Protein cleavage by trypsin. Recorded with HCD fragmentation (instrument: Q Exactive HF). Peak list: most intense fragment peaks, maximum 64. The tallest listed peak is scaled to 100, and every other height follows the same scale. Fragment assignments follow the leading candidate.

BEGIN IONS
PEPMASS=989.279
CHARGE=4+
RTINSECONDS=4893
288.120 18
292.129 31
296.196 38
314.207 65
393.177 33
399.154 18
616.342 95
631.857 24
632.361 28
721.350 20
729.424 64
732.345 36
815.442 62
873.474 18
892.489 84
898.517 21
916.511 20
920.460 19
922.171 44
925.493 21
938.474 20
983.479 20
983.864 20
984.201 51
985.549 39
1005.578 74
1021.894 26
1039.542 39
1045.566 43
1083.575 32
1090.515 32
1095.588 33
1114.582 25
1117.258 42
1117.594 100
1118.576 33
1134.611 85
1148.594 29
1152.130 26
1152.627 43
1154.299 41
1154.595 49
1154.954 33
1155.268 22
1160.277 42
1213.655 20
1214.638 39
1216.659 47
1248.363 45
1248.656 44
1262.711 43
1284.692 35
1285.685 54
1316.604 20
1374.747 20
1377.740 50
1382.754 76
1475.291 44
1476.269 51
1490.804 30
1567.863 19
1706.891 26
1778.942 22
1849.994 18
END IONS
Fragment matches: 288.120: int TDA, 292.129: int YQ, 296.196: b3-H2O, 314.207: b3, 393.177: int TYQ, 616.342: y6, 631.857: y11^2+, 632.361: y11^2+ iso1, 729.424: y7, 892.489: y8, 922.171: y25^3+, 983.864: b27^3+, 984.201: b27^3+ iso1, 1005.578: y9, 1083.575: y30^3+, 1095.588: y20^2+, 1117.258: y31^3+, 1117.594: y10-NH3, 1134.611: y10, 1152.130: y21^2+, 1152.627: y21^2+ iso1, 1262.711: y11, 1284.692: y23^2+, 1377.740: y12, 1382.754: y25^2+, 1475.291: b27^2+, 1490.804: y13, 1706.891: y15
Call: LVTYQTDALGQPVHQILVEAATDIDKELYLGAVVDR [fairly confident, 90%]
Modifications: none | Elemental formula: C177H285N45O57 | Monoisotopic mass: 3953.0786 Da | Bond coverage: 16 of 35 | Precursor neutral mass: 3953.087 Da | Order not fixed by the main ion series: L1-T3, Y4-Q5, D7-Q11, P12-V13, H14-Q15, L17-A21, T22-D23, G31-R36